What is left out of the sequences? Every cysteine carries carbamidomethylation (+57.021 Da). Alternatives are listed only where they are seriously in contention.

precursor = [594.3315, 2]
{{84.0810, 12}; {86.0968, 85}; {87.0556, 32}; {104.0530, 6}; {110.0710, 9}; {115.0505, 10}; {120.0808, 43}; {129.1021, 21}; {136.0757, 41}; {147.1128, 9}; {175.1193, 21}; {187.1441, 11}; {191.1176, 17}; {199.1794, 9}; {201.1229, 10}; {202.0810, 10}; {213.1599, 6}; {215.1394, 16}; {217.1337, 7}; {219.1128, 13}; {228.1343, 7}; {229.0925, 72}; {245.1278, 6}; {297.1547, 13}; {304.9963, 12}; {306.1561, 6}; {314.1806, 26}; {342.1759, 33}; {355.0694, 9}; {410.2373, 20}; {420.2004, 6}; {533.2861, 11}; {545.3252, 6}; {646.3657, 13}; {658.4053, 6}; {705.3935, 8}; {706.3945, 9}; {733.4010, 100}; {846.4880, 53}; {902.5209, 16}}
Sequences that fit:
1. GGNLISLLNMR | very strong
Modifications: none
Molecular formula: C50H90N16O15S
Precursor error: -0.7 ppm
Intensity explained: 60%
Bond coverage: 9 of 10
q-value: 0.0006
Ions assigned:
* 175.12 = y1
* 306.16 = y2
* 420.20 = y3
* 533.29 = y4
* 646.37 = y5
* 733.40 = y6
* 846.49 = y7
* 115.05 = b2
* 229.09 = b3
* 342.18 = b4
* 87.06 = a2
* 314.18 = a4
* 201.12 = internal IS
* 228.13 = internal NL
* 86.10 = imm(L/I)
* 104.05 = imm(M)

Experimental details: The digestion used trypsin. The instrument was Q Exactive HF-X, and the fragmentation method was HCD.